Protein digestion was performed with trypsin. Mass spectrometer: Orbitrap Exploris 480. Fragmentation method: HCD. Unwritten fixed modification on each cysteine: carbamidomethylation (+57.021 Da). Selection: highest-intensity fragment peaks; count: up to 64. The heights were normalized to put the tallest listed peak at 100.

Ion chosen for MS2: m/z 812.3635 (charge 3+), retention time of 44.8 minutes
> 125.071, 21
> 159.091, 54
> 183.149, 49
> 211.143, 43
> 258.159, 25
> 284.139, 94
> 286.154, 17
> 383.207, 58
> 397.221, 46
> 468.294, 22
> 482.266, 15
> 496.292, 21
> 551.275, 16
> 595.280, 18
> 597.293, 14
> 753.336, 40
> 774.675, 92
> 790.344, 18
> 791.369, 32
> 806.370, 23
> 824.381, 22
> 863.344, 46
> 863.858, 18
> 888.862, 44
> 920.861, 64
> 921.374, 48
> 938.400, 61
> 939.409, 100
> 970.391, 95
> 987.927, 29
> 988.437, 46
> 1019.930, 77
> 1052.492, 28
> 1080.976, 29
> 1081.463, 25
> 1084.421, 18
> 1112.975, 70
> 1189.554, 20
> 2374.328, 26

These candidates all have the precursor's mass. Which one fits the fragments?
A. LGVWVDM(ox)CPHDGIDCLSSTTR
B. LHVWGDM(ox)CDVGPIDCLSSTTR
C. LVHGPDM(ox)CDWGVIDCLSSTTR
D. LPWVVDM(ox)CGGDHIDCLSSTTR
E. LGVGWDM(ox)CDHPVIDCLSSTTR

D fits best. Counting the matched b and y ions gives 4 for A, 4 for B, 4 for C, 14 for D and 4 for E.

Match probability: 0.99
Ions assigned:
159.09  Imm-W
183.15  a2
211.14  b2
258.16  y2-H2O
284.14  internal PW
286.15  internal WV
383.21  internal PWV
397.22  b3
468.29  a4
496.29  b4
551.28  y5
595.28  y10^2
806.37  p-H2O^3
824.38  y7
863.34  y15^2
888.86  y16-CH4SO^2
920.86  y16^2
938.40  y17-CH4SO^2
939.41  y8
970.39  y17^2
987.93  y18-CH4SO^2
988.44  y18-CH4SO^2 M+1
1019.93  y18^2
1052.49  y9
1112.98  y19^2
1189.55  y10